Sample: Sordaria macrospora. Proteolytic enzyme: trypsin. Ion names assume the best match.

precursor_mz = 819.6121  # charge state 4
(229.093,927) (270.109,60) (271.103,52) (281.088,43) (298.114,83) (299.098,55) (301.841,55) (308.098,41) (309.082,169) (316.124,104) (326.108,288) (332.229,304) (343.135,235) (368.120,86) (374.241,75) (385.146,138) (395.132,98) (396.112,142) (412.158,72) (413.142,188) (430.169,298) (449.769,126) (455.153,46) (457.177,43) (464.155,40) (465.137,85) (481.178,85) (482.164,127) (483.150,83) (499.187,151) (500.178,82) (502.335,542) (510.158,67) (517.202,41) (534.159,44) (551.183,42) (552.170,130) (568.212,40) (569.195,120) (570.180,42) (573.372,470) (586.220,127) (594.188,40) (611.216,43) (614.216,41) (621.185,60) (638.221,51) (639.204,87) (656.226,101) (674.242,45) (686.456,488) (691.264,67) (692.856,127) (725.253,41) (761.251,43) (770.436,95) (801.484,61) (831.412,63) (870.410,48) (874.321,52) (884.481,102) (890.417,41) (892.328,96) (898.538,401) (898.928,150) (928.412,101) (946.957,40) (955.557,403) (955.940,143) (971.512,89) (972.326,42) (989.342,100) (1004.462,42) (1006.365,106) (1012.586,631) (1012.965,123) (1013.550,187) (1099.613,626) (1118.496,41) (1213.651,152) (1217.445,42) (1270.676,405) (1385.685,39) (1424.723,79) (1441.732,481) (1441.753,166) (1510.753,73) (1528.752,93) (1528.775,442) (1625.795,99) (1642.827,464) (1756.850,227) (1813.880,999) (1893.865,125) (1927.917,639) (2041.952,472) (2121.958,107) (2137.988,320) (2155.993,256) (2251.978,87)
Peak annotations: 332.229 is y3, 502.335 is y5, 573.372 is y6, 686.456 is y7, 801.484 is y8, 898.538 is y9, 449.769 is y9^2, 955.557 is y10, 1012.586 is y11, 1099.613 is y12, 1213.651 is y13, 1270.676 is y14, 692.856 is y15^2, 1441.732 is y16, 1528.775 is y17, 1642.827 is y18, 1756.850 is y19, 1813.880 is y20, 1927.917 is y21, 2041.952 is y22, 2155.993 is y23, 229.093 is b2, 343.135 is b3, 430.169 is b4, 517.202 is b5, 691.264 is b7, 892.328 is b9, 1006.365 is b10, 1424.723 is y16-17, 1510.753 is y17-18, 1625.795 is y18-17, 870.410 is y19-17^2, 898.928 is y20-17^2, 955.940 is y21-17^2, 1012.965 is y22-17^2, 2137.988 is y23-18, 326.108 is b3-17, 412.158 is b4-18, 413.142 is b4-17, 499.187 is b5-18, 500.178 is b5-17, 586.220 is b6-18, 674.242 is b7-17, 874.321 is b9-18, 989.342 is b10-17, 1217.445 is b12-17, 270.109 is int(GPD), 298.114 is int(NNS-18), 316.124 is int(NNS), 457.177 is int(NNNN)
Hits:
1. NNNSSSSSNNNNNNGNNSGNGNSGGPDLAGLGKK	high
Formula: C123H199N49O57
Precursor error: +0.4 ppm
Intensity explained: 77%
Bonds covered: 27 of 33
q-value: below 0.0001
Protein: Uncharacterized protein (SMACR_00823, A0A8S9A2A6)
Residues whose order the peaks leave open: S8-N9, G30-L31, G32-K34